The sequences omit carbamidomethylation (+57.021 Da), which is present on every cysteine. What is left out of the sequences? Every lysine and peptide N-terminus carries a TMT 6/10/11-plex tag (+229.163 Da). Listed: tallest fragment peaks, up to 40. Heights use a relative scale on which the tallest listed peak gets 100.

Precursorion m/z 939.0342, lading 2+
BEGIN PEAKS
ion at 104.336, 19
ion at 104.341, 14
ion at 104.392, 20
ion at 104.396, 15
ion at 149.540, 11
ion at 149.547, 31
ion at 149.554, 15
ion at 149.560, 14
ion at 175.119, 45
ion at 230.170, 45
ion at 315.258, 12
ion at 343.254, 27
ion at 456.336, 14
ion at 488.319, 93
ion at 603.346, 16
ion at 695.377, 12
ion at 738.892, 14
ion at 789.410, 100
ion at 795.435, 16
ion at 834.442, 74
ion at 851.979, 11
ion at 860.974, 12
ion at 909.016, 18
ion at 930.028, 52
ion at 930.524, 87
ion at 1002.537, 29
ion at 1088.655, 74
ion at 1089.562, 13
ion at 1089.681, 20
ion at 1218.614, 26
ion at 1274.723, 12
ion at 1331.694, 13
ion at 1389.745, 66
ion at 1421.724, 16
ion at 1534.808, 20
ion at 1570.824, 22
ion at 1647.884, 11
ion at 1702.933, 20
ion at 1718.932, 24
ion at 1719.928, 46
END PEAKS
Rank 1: LLCKDGEDSIIR
Confidence: confident, 99%
Modified residues: only the fixed ones
Molecular formula: C75[13C]8H143N19[15N]2O25S
Precursor mass error: +2.4 ppm
Bond coverage: 8 of 11
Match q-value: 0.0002
Protein match: Isoform 2 of Beta-defensin 119 (DEFB119, Q8N690-2)
Organism: Homo sapiens
Order not fixed by the main ion series: C3-D5, G6-E7
Explained peaks:
BEGIN PEAKS
ion at 104.336, 19 = unknown
ion at 104.341, 14 = unknown
ion at 104.392, 20 = unknown
ion at 104.396, 15 = unknown
ion at 149.540, 11 = unknown
ion at 149.547, 31 = unknown
ion at 149.554, 15 = unknown
ion at 149.560, 14 = unknown
ion at 175.119, 45 = y1+
ion at 230.170, 45 = intact tag
ion at 315.258, 12 = a1+
ion at 343.254, 27 = b1+
ion at 456.336, 14 = b2+
ion at 488.319, 93 = y4+
ion at 603.346, 16 = y5+
ion at 695.377, 12 = b8++
ion at 738.892, 14 = b9++
ion at 789.410, 100 = y7+
ion at 795.435, 16 = b10++
ion at 834.442, 74 = unknown
ion at 851.979, 11 = b11++
ion at 860.974, 12 = unknown
ion at 909.016, 18 = unknown
ion at 930.028, 52 = prec-H2O++
ion at 930.524, 87 = prec-NH3++
ion at 1002.537, 29 = unknown
ion at 1088.655, 74 = b5+
ion at 1089.562, 13 = unknown
ion at 1089.681, 20 = unknown
ion at 1218.614, 26 = unknown
ion at 1274.723, 12 = b7+
ion at 1331.694, 13 = unknown
ion at 1389.745, 66 = b8+
ion at 1421.724, 16 = y10+
ion at 1534.808, 20 = y11+
ion at 1570.824, 22 = unknown
ion at 1647.884, 11 = unknown
ion at 1702.933, 20 = b11+
ion at 1718.932, 24 = unknown
ion at 1719.928, 46 = unknown
END PEAKS

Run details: The sample derives from Homo sapiens. The study asks why semen from a short ejaculatory abstinence gives better sperm quality and IVF outcomes. Normal men gave a semen sample after 3–7 days of abstinence and a second one after 1–3 hours, and sperm proteomes and protein lysine modifications were compared between the two abstinence periods. Sample details: material: sperm from semen; clinical group: normal. enzyme=trypsin. Note that the data were acquired on Orbitrap Fusion with HCD fragmentation.